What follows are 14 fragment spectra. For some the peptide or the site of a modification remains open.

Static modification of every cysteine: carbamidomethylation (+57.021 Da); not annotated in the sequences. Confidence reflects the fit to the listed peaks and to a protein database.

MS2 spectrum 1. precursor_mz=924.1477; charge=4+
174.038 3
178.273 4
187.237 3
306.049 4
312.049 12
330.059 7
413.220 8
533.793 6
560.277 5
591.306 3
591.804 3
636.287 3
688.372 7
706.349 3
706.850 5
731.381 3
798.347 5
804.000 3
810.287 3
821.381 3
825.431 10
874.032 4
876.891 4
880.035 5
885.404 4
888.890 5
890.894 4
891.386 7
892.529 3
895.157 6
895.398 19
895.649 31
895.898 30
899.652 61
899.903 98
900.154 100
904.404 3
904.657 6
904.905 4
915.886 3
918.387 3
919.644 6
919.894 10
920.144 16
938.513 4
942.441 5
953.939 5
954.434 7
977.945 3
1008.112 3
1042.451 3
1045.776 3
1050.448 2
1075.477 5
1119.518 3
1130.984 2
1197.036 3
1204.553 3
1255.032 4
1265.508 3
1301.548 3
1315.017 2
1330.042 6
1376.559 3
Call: none found

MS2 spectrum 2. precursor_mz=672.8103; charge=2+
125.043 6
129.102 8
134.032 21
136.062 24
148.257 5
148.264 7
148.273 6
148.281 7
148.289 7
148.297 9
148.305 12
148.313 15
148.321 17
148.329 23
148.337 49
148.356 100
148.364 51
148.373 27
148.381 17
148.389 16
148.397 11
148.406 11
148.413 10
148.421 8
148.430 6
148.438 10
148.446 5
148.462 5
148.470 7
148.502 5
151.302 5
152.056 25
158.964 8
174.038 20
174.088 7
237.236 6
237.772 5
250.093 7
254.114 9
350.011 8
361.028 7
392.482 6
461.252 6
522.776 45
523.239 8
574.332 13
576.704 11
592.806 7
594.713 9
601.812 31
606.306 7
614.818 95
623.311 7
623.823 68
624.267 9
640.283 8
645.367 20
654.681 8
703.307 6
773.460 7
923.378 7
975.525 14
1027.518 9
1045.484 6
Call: unknown

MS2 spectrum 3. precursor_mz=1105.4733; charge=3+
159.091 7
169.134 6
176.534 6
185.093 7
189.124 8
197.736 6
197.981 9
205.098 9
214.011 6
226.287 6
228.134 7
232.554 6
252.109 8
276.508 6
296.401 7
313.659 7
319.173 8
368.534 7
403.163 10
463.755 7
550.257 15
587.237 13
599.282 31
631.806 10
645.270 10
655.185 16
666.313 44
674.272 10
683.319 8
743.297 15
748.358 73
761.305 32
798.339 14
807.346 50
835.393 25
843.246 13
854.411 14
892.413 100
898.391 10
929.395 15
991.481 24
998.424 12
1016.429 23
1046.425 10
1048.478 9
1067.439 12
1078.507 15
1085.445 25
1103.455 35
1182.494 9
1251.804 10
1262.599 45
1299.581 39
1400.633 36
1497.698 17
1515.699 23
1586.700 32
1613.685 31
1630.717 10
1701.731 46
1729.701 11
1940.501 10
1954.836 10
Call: HNFGMSSPASSPVTWDPSS(ph)PSSVGSPTSGSGSR
Match confidence: 90%
Could also be: HNFGMSSPASSPVTWDPS(ph)SPSSVGSPTSGSGSR 5%
Peak assignments, assuming the first: y10 = 892.413 | y8 = 748.358 | y17++ = 807.346 | b16 = 1701.731 | y14 = 1262.599 | y15-H3PO4++ = 666.313 | b13 = 1299.581 | b14 = 1400.633 | b11 = 1103.455 | b7 = 761.305 | b15 = 1586.700 | int PVTWD = 599.282 | y17 = 1613.685 | b11-H2O = 1085.445 | y9 = 835.393 | y11 = 991.481 | y17-H3PO4 = 1515.699 | b10 = 1016.429 | y6 = 550.257 | y12 = 1078.507 | b9 = 929.395 | b7-H2O = 743.297 | y17-H2O++ = 798.339 | b5 = 587.237 | b10-H2O = 998.424 | int TWD = 403.163 | b19-H3PO4 = 1954.836 | y14++ = 631.806 | y18-H3PO4 = 1630.717 | b6 = 674.272 | int FG = 205.098 | b12-H2O = 1182.494 | b2 = 252.109 | y3 = 319.173 | int SP = 185.093 | imm W = 159.091

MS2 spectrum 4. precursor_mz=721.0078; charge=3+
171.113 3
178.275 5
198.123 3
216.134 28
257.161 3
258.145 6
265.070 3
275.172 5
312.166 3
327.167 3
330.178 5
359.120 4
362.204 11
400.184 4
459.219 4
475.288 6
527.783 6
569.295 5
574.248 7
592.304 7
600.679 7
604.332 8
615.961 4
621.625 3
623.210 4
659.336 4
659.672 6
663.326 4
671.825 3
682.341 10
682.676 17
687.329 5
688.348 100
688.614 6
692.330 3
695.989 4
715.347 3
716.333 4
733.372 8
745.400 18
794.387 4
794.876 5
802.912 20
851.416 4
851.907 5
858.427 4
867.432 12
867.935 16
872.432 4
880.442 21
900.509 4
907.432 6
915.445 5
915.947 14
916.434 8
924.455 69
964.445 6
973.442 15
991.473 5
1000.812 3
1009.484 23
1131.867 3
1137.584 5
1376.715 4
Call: SKNEDLGS(ph)LKEFEELSQK
Match confidence: 99%
Could also be: none found
Peak assignments: precursor-H3PO4+++ = 688.348 | y16-H3PO4++ = 924.455 | b2 = 216.134 | y8 = 1009.484 | y7 = 880.442 | y14-H3PO4++ = 802.912 | y13-H3PO4++ = 745.400 | y15-H3PO4++ iso1 = 867.935 | y16++ = 973.442 | y15-H3PO4++ = 867.432 | y3 = 362.204 | y6 = 733.372 | y5 = 604.332 | b5 = 574.248 | b11-H3PO4++ = 592.304 | y2-NH3 = 258.145 | y16-H2O++ = 964.445 | y4 = 475.288 | b10-H3PO4++ = 527.783 | y8-H2O = 991.473 | y14++ = 851.907 | b14-H3PO4++ = 794.876 | y9 = 1137.584 | b6 = 687.329 | b3 = 330.178 | y9++ = 569.295 | y2 = 275.172 | int NED = 359.120 | b4 = 459.219 | a6 = 659.336 | y12-H3PO4 = 1376.715 | b15-H3PO4++ = 851.416 | y13++ = 794.387 | y2-H2O = 257.161 | b3-H2O = 312.166 | int LG = 171.113 | b2-H2O = 198.123

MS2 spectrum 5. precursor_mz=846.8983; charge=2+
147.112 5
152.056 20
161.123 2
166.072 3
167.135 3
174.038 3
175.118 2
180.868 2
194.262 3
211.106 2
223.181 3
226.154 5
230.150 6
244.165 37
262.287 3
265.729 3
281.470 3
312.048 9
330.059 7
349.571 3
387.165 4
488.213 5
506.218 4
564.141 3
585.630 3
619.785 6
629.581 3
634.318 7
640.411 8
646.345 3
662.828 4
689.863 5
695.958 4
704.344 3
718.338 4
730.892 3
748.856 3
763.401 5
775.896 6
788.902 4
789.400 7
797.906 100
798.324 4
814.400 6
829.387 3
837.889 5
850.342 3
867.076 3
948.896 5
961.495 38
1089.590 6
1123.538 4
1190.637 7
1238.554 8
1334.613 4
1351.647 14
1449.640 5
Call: S(ph)FSTTKPTEYNLPK
Match confidence: 98%
Could also be: none found
Peak assignments: precursor-H3PO4++ = 797.906 | y8 = 961.495 | y2 = 244.165 | b12-H3PO4 = 1351.647 | b11-H3PO4 = 1238.554 | b6-H3PO4 = 634.318 | y10 = 1190.637 | y9 = 1089.590 | int TK = 230.150 | b11-H3PO4++ = 619.785 | y1 = 147.112 | y12++ = 689.863 | y2-H2O = 226.154 | precursor-H2O++ = 837.889 | y6 = 763.401 | int PTEYNL = 718.338 | b5-H3PO4 = 506.218 | y11++ = 646.345

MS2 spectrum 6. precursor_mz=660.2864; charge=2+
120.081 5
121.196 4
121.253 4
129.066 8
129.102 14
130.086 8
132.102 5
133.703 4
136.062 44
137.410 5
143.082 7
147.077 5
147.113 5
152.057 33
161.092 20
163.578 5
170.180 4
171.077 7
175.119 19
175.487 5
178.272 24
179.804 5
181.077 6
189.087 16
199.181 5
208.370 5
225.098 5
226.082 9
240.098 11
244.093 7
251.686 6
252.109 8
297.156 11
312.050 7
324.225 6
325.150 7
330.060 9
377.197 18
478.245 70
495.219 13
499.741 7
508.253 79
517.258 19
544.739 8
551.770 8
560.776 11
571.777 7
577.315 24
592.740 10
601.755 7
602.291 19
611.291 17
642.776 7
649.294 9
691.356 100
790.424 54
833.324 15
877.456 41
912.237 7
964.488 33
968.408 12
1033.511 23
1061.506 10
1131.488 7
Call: TSS(ph)SSVNVTAMR
Match confidence: 95%
Could also be: none found
Peak assignments: y6 = 691.356 | y4 = 478.245 | y7 = 790.424 | y8 = 877.456 | y9 = 964.488 | y5 = 577.315 | y10-H3PO4 = 1033.511 | a2 = 161.092 | y1 = 175.119 | y10-H3PO4++ = 517.258 | y3 = 377.197 | b2 = 189.087 | y11-H3PO4++ = 560.776 | y10 = 1131.488 | b2-H2O = 171.077

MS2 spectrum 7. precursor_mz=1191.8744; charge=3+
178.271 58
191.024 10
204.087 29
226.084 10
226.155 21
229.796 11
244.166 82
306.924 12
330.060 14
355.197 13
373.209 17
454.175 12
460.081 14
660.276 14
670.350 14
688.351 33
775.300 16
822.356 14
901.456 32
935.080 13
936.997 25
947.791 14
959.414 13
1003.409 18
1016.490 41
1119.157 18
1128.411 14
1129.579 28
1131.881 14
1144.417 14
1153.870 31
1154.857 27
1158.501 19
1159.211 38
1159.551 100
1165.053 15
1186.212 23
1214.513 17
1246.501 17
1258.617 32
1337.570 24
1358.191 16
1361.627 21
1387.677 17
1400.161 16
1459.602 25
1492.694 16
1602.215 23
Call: unknown

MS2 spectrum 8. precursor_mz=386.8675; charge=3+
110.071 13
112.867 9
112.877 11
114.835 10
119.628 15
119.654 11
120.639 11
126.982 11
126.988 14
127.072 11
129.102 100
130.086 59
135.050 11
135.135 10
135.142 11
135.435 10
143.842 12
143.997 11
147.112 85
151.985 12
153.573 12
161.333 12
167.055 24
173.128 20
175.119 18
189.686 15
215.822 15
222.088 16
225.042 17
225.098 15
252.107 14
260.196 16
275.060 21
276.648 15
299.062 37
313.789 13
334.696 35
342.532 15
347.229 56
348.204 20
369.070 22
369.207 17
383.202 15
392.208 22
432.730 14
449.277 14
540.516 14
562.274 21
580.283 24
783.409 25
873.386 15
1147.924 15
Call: unidentified

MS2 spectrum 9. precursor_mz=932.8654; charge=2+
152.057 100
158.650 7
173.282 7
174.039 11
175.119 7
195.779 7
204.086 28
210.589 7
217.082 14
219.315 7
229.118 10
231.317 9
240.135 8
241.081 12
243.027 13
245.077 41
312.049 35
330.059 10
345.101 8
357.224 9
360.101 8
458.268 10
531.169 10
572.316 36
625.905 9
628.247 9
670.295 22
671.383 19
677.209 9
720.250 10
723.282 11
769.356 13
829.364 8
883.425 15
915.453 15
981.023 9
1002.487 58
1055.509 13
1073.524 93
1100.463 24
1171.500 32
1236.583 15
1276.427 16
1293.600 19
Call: DENDGYASDEVGGTLS(ph)R
Match confidence: 90%
Could also be: DENDGYASDEVGGT(ph)LSR 10%
Peak assignments, assuming the first: y11-H3PO4 = 1073.524 | y10-H3PO4 = 1002.487 | b2 = 245.077 | y6-H3PO4 = 572.316 | y11 = 1171.500 | y10 = 1100.463 | y6 = 670.295 | y13-H3PO4 = 1293.600 | y7-H3PO4 = 671.383 | y12-H3PO4 = 1236.583 | y9-H3PO4 = 915.453 | a2 = 217.082 | y7 = 769.356 | int EV = 229.118 | y4-H3PO4 = 458.268 | b5 = 531.169 | b6-NH3 = 677.209 | y3-H3PO4 = 357.224 | y1 = 175.119

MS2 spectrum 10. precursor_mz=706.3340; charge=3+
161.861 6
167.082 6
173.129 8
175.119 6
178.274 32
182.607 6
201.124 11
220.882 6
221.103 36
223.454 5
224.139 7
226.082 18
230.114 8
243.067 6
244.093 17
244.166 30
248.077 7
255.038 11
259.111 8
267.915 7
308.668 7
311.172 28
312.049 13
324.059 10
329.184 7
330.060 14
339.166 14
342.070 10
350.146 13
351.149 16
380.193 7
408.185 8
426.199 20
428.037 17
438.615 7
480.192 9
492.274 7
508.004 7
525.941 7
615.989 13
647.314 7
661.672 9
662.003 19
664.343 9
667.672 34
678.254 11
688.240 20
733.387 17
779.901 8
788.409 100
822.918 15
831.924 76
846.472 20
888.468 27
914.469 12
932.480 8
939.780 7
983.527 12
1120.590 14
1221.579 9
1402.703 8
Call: S(ph)SSLSPNMLHHIAGYPTPK
Match confidence: 65%
Could also be: SS(ph)SLSPNMLHHIAGYPTPK 25%; SSS(ph)LSPNMLHHIAGYPTPK 5%
Peak assignments, assuming the first: y14++ = 788.409 | y15++ = 831.924 | y2 = 244.166 | y16++ = 888.468 | y8 = 846.472 | b3-H3PO4 = 244.093 | y7 = 733.387 | y15-H2O++ = 822.918 | y10 = 1120.590 | y9 = 983.527 | b2 = 255.038 | int SL = 201.124 | b3-H2O = 324.059 | b3 = 342.070 | y14-NH3++ = 779.901 | int SL-CO = 173.129 | y9++ = 492.274

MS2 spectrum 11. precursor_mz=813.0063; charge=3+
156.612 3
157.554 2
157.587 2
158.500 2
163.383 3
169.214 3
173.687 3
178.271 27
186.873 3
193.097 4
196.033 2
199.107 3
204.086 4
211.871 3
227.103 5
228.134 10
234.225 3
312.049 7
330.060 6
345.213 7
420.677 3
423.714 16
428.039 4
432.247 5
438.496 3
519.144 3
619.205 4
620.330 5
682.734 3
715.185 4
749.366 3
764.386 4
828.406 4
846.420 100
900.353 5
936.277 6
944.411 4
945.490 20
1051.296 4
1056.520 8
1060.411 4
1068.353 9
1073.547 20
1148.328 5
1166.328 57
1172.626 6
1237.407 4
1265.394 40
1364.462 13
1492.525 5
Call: (ac)-SGSHS(ph)NDEDDVVQVPETSSPTK
Match confidence: 45%
Could also be: (ac)-SGS(ph)HSNDEDDVVQVPETSSPTK 30%; (ac)-S(ph)GSHSNDEDDVVQVPETSSPTK 20%
Peak assignments, assuming the first: y8 = 846.420 | b10 = 1166.328 | b11 = 1265.394 | y9 = 945.490 | y10 = 1073.547 | y8++ = 423.714 | b12 = 1364.462 | int VQ = 228.134 | b10-H3PO4 = 1068.353 | y10-NH3 = 1056.520 | y3 = 345.213 | b8 = 936.277 | y11 = 1172.626 | b13 = 1492.525 | y6 = 620.330 | y4 = 432.247 | b10-H2O = 1148.328 | int PE = 227.103 | y8-H2O = 828.406 | b9 = 1051.296 | a11 = 1237.407 | b12++ = 682.734 | int PT = 199.107 | y7 = 749.366

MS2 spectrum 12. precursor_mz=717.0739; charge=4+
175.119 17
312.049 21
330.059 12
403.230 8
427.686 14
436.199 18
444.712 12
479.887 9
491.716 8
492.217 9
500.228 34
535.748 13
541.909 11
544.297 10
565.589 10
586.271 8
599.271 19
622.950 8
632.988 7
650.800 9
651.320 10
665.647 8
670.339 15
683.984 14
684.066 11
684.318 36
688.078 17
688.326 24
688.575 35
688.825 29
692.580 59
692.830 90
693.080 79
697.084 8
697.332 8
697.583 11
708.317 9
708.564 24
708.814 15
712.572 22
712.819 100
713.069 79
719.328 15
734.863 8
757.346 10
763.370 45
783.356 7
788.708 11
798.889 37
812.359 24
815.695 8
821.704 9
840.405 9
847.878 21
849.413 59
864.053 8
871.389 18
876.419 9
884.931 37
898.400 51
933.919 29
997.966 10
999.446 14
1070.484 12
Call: KEEQQNNQATAGEHDAS(ph)ITRSSLDR
Match confidence: 35%
Could also be: KEEQQNNQATAGEHDASITRSS(ph)LDR 25%; KEEQQNNQATAGEHDASITRS(ph)SLDR 25%; KEEQQNNQATAGEHDASIT(ph)RSSLDR 10%
Peak assignments, assuming the first: precursor-NH3++++ = 712.819 | precursor-H3PO4++++ iso1 = 692.830 | precursor-NH3++++ iso1 = 713.069 | precursor-H3PO4++++ iso2 = 693.080 | precursor-H3PO4++++ = 692.580 | y16-H3PO4++ = 849.413 | y16++ = 898.400 | y14-H3PO4++ = 763.370 | y15-H3PO4++ = 798.889 | y17-H3PO4++ = 884.931 | b8++ = 500.228 | y17++ = 933.919 | y14++ = 812.359 | precursor-H2O++++ = 712.572 | y15++ = 847.878 | y16+++ = 599.271 | b7++ = 436.199 | b7 = 871.389 | y1 = 175.119 | y12-H3PO4++ = 670.339 | y12++ = 719.328 | b7-NH3++ = 427.686 | b8 = 999.446 | b9++ = 535.748 | b9 = 1070.484 | y14+++ = 541.909 | y15+++ = 565.589 | b6 = 757.346 | y10-H3PO4++ = 544.297 | y11++ = 650.800 | y12+++ = 479.887 | b8-NH3++ iso1 = 492.217 | b10++ = 586.271 | y17+++ = 622.950 | y3 = 403.230 | b8-NH3++ = 491.716 | y13-H3PO4++ = 734.863 | b14++ = 783.356

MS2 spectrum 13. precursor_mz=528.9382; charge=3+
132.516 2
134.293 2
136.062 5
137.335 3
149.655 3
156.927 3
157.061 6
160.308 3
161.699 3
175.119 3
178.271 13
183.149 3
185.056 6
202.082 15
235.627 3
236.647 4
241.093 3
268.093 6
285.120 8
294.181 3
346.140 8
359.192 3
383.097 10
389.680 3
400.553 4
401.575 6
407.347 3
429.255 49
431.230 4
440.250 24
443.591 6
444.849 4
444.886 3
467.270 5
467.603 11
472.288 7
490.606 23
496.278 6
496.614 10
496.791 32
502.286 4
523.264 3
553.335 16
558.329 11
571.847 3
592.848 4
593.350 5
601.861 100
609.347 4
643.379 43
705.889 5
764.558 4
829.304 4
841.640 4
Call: SNT(ph)PLLGGRHPLSR
Match confidence: 99%
Could also be: none found
Peak assignments: y11++ = 601.861 | y12-H3PO4++ = 643.379 | y9++ = 496.791 | y8++ = 440.250 | y10++ = 553.335 | b2 = 202.082 | b3 = 383.097 | precursor-H3PO4+++ iso1 = 496.614 | b3-H3PO4 = 285.120 | y4 = 472.288 | precursor-H3PO4+++ = 496.278 | b2-NH3 = 185.056 | y11+++ = 401.575 | y11-NH3++ = 593.350 | y4++ = 236.647 | y5 = 609.347 | precursor-NH3+++ = 523.264 | y1 = 175.119

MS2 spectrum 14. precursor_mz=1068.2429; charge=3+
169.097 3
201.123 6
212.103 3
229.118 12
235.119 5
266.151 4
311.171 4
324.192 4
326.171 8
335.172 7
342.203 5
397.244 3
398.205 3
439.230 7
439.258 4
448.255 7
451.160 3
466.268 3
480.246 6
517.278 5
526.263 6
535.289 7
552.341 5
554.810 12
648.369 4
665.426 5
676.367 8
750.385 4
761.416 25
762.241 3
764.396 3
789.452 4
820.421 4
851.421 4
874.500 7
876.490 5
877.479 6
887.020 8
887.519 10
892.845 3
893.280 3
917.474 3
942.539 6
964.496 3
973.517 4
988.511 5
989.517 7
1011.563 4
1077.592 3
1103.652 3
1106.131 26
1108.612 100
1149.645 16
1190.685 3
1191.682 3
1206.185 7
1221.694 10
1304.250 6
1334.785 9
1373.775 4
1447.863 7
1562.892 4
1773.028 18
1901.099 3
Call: EVLSS(ph)PVLSPNVQPLDILIPHLPSTSLTR
Match confidence: 80%
Could also be: EVLS(ph)SPVLSPNVQPLDILIPHLPSTSLTR 20%
Peak assignments, assuming the first: y10 = 1108.612 | y20++ = 1106.131 | y7 = 761.416 | y16 = 1773.028 | y21++ = 1149.645 | y10++ = 554.810 | b2 = 229.118 | y11 = 1221.694 | y16++ iso1 = 887.519 | y12 = 1334.785 | int PLD = 326.171 | y16++ = 887.020 | int PNVQ = 439.230 | y8 = 874.500 | y22++ = 1206.185 | y13 = 1447.863 | y24++ = 1304.250 | a2 = 201.123 | y17-NH3++ = 942.539 | int PH = 235.119 | int PLDILI = 665.426 | b3 = 342.203 | int PLDIL = 552.341 | int PNV = 311.171 | b3-H2O = 324.192 | y9 = 1011.563 | int PLDI = 439.258 | y14 = 1562.892 | int SS(ph)PV = 451.160 | int SPNV = 398.205 | int PVLS = 397.244 | y17 = 1901.099 | int PN = 212.103

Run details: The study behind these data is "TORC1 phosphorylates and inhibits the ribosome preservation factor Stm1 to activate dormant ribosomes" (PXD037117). The study covers Saccharomyces cerevisiae and Homo sapiens. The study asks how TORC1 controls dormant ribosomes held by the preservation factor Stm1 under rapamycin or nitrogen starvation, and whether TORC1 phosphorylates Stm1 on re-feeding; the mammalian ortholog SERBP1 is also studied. MS instrument: Orbitrap Fusion Lumos.